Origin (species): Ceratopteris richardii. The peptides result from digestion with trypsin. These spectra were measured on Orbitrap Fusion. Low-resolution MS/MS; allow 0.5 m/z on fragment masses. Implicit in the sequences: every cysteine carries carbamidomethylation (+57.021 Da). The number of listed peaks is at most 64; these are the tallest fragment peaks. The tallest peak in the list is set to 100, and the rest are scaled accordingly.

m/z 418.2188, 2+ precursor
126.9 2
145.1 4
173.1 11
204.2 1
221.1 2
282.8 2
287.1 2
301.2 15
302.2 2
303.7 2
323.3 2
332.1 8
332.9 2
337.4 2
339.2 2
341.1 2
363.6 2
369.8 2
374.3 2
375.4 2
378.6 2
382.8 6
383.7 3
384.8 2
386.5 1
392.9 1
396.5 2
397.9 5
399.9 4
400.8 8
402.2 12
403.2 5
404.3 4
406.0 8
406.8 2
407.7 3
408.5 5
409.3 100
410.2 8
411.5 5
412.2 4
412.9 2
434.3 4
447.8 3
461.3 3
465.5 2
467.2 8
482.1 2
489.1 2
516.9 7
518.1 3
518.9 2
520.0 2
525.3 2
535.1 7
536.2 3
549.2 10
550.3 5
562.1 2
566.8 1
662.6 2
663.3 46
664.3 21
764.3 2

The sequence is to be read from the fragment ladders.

For precursor m/z 418.2188 and charge 2+: neutral mass 834.423 Da.

y ions, from the C-terminus, starting at water plus a proton (19.018):
y(n) 301.2: +282.2 = a stretch that the mass alone does not identify
y(n) 402.2: +101.0 = T
y(n) 549.2: +147.0 = F
y(n) 663.3: +114.1 = N
y(n) 764.3: +101.0 = T
Difference between MH+ and the last y ion: 71.1 = A

b ladder as read from the N-terminus, with a proton (1.007) as the base:
b2 173.1: +172.1 = a gap consistent with A + T, or D + G
b3 287.1: +114.0 = N
b4 434.3: +147.2 = F
b5 535.1: +100.8 = T
Final b -> MH+ less water: 282.3 = a stretch that the mass alone does not identify

These singly charged ions give only part of the sequence: ATNFT<282.2>.

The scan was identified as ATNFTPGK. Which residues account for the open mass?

- PGK: calculated 282.169, observed 282.2
Whole peptide: calculated 834.424 Da, measured 834.423.

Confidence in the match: 0.99
Matched peaks:
145.1: a2
173.1: b2
287.1: b3
301.2: y3
332.1: y6^2
402.2: y4
409.3: parent-18^2
434.3: b4
535.1: b5
536.2: b5+i
549.2: y5
550.3: y5+i
663.3: y6
664.3: y6+i
764.3: y7